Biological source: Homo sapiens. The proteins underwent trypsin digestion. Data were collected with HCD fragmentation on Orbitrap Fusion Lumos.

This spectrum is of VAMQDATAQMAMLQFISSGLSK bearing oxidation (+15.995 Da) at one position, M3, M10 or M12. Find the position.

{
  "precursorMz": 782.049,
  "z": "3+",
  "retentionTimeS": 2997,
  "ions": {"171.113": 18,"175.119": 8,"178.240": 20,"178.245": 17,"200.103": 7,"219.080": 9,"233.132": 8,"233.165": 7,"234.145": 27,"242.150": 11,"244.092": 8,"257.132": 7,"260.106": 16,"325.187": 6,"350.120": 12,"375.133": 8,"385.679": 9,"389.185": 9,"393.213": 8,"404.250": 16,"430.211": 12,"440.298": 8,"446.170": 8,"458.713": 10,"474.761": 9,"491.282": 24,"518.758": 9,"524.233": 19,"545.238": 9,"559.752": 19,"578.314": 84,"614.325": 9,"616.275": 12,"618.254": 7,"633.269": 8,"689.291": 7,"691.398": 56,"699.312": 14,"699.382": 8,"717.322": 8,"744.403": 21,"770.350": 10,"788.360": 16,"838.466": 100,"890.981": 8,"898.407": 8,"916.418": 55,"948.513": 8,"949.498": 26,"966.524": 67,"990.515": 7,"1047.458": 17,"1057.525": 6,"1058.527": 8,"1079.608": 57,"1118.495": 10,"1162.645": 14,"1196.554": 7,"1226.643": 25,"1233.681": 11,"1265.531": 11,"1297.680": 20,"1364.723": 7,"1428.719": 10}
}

The assignment to M12 agrees with b10 at 1047.458, y11 at 1226.643 and y12 at 1297.680, while the assignment to M10 does not. Agreement with b9 at 916.418, y11 at 1226.643 and y12 at 1297.680 is found for M12 but not for M3. The modification resides on M12; written in full, VAMQDATAQMAM(ox)LQFISSGLSK.

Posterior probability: 99%
Ions assigned: b2 = 171.113 | internal-AQ = 200.103 | internal-AM(ox) = 219.080 | y2 = 234.145 | internal-LQ = 242.150 | internal-QD = 244.092 | internal-MQ = 260.106 | internal-MAM(ox) = 350.120 | internal-MQD = 375.133 | internal-M(ox)LQ = 389.185 | y4 = 404.250 | b4 = 430.211 | internal-AMQD = 446.170 | y9-H2O 2+ = 474.761 | y5 = 491.282 | b5 = 545.238 | y6 = 578.314 | b6 = 616.275 | y7 = 691.398 | b7-H2O = 699.312 | b7 = 717.322 | b8-H2O = 770.350 | b8 = 788.360 | y8 = 838.466 | b9-H2O = 898.407 | b9 = 916.418 | y9-H2O = 948.513 | y9-NH3 = 949.498 | y9 = 966.524 | b10 = 1047.458 | y10 = 1079.608 | b11 = 1118.495 | y11-CH4SO = 1162.645 | y11 = 1226.643 | y12-CH4SO = 1233.681 | b12 = 1265.531 | y12 = 1297.680 | y13-CH4SO = 1364.723 | y13 = 1428.719